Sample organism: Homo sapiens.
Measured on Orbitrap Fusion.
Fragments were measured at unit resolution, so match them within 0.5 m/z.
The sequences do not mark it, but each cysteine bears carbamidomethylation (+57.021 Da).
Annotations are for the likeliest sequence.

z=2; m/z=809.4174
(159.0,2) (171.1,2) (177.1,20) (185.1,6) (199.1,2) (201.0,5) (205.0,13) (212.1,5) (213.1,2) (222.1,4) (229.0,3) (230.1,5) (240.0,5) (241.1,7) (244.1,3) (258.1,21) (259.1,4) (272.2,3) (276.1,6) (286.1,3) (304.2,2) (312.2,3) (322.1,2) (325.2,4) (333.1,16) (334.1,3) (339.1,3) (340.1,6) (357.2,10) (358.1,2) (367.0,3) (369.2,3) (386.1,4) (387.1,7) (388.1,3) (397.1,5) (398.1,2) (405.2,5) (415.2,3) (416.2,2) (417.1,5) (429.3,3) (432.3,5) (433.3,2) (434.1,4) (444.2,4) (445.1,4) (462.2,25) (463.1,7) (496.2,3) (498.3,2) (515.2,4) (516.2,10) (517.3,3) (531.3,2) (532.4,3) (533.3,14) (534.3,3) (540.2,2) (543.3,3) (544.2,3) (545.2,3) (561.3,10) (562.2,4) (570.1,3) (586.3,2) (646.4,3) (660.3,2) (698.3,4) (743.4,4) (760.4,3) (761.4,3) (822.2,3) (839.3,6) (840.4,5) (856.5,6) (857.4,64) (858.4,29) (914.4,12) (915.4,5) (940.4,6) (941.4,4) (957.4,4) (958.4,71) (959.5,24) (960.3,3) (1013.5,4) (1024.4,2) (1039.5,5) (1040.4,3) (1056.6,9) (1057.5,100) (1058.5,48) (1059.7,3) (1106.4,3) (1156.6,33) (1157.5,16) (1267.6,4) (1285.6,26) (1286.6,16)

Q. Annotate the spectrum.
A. y1 = 185.1, y2 = 272.2, y3 = 386.1, y4 = 533.3, y5 = 646.4, y6 = 760.4, y7 = 857.4, y8 = 958.4, y9 = 1057.5, y10 = 1156.6, y11 = 1285.6, b2 = 205.0, b3 = 333.1, b4 = 462.2, b5 = 561.3, b6 = 660.3, b7 = 761.4, y3-NH3 = 369.2, y4-H2O = 515.2, y4-NH3 = 516.2, y8-H2O = 940.4, y9-H2O = 1039.5, b4-H2O = 444.2, b4-NH3 = 445.1, b5-H2O = 543.3, b5-NH3 = 544.2, a2 = 177.1, a4 = 434.1, b4 isotope = 463.1, y4-NH3 isotope = 517.3, y4 isotope = 534.3, b5 isotope = 562.2, y8 isotope = 959.5, y9 isotope = 1058.5, y10 isotope = 1157.5, y11 isotope = 1286.6

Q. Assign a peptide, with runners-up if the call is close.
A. GFQEVVTPNIFNSR[+10.0083]
Certainty: secure, 99%

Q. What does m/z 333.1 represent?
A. The signal at m/z 333.1 corresponds to b3, namely the first 3 residues (GFQ), charge 1+.